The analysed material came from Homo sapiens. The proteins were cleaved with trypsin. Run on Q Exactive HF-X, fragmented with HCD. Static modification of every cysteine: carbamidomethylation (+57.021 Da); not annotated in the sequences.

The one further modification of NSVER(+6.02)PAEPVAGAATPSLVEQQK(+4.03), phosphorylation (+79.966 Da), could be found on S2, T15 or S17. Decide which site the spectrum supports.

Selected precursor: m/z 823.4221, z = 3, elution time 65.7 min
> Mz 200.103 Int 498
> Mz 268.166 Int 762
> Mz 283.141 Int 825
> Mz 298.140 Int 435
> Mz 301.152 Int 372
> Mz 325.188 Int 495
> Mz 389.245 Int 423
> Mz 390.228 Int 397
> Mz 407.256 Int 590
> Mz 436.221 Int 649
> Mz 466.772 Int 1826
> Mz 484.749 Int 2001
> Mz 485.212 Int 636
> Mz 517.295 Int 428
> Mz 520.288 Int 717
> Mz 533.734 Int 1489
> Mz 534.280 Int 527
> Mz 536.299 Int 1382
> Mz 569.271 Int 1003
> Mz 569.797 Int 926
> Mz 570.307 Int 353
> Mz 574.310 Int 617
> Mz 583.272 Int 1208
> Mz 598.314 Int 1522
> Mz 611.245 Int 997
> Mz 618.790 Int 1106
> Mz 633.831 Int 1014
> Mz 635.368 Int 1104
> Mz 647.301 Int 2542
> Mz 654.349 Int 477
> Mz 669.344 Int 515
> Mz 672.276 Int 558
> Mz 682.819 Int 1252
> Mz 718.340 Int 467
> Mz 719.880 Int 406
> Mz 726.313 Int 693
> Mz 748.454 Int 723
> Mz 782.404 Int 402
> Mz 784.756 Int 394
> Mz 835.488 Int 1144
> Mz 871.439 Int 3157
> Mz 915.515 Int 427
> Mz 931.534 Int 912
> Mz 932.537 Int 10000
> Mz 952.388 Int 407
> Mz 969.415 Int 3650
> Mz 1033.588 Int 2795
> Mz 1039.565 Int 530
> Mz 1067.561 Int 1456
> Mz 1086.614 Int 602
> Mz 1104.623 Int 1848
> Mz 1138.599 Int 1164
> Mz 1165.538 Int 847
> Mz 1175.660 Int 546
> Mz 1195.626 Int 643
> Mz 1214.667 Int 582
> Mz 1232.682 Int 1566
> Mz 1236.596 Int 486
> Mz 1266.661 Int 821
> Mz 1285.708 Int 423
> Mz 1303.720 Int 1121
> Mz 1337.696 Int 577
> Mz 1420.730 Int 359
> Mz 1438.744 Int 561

The site that agrees with b12 2+ at 647.301, b8 at 969.415 and y9 at 1033.588 is S2 and not T15. Evidence: y8 at 932.537, b8 at 969.415 and y9 at 1033.588. Fits S2. Does not fit S17. The site of modification is S2; the peptide is NS(+79.97)VER(+6.02)PAEPVAGAATPSLVEQQK(+4.03).

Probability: 0.99
Fragment annotation:
- 200.10: AGA internal
- 268.17: PVA internal
- 283.14: b3-H3PO4
- 298.14: PAE internal
- 301.15: GAAT internal
- 325.19: PVAG internal
- 389.25: y3-H2O
- 390.23: y3-NH3
- 407.26: y3
- 436.22: b8-H3PO4 2+
- 466.77: y8 2+
- 484.75: b9-H3PO4 2+
- 485.21: b8 2+
- 517.30: y9 2+
- 533.73: b9 2+
- 534.28: b10-H3PO4 2+
- 536.30: y4
- 569.80: b11-H3PO4 2+
- 574.31: b5-H3PO4
- 583.27: b10 2+
- 598.31: b12-H3PO4 2+
- 618.79: b11 2+
- 633.83: b13-H3PO4 2+
- 635.37: y5
- 647.30: b12 2+
- 654.35: PSLVEQ internal
- 669.34: b14-H3PO4 2+
- 682.82: b13 2+
- 718.34: b14 2+
- 719.88: b15-H3PO4 2+
- 748.45: y6
- 835.49: y7
- 871.44: b8-H3PO4
- 915.52: y8-NH3
- 932.54: y8
- 952.39: b8-NH3
- 969.42: b8
- 1033.59: y9
- 1067.56: b10-H3PO4
- 1086.61: y10-H2O
- 1104.62: y10
- 1138.60: b11-H3PO4
- 1165.54: b10
- 1175.66: y11
- 1195.63: b12-H3PO4
- 1214.67: y12-H2O
- 1232.68: y12
- 1266.66: b13-H3PO4
- 1285.71: y13-H2O
- 1303.72: y13
- 1337.70: b14-H3PO4
- 1438.74: b15-H3PO4